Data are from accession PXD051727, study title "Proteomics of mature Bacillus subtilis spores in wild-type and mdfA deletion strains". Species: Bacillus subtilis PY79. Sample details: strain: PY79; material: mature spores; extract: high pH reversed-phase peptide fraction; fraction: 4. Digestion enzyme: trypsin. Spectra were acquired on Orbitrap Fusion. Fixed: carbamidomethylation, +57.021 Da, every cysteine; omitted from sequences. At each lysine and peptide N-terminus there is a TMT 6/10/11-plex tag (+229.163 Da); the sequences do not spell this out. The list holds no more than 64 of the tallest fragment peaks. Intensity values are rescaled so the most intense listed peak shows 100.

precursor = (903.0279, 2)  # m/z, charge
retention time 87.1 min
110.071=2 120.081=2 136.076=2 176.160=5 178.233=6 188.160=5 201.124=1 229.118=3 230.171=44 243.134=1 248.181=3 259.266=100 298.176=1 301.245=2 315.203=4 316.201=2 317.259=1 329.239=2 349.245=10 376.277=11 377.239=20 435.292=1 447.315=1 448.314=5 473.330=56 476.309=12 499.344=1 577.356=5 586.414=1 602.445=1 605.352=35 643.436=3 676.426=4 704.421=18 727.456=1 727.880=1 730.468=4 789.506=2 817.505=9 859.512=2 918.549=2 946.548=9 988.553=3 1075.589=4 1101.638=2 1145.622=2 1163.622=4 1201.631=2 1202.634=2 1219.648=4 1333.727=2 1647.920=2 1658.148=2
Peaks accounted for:
y1	376.277
y2	473.330
y3	586.414
y4	643.436
y5	730.468
y6	859.512
y7	988.553
y8	1101.638
b1	377.239
b2	476.309
b3	605.352
b4	704.421
b5	817.505
b6	946.548
b7	1075.589
b9	1219.648
b9-H2O	1201.631
a1	349.245
a2	448.314
a3	577.356
a4	676.426
a5	789.506
a6	918.549
int(VE-CO)	201.124
int(VE)	229.118
int(LE)	243.134
F immonium	120.081
cleaved tag	230.171
b9-H2O isotope	1202.634
Match: FVEVLEESGLPK
Confidence: 0.99
Mods: only the fixed ones; Molecular formula: C78[13C]8H139N15[15N]2O24; Calculated mass: 1804.0388 Da; Precursor mass error: +1.4 ppm; Explained intensity: 64%; Backbone bonds with an ion: 11 of 11; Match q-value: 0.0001; Organism: Bacillus subtilis; Neutral mass: 1804.041 Da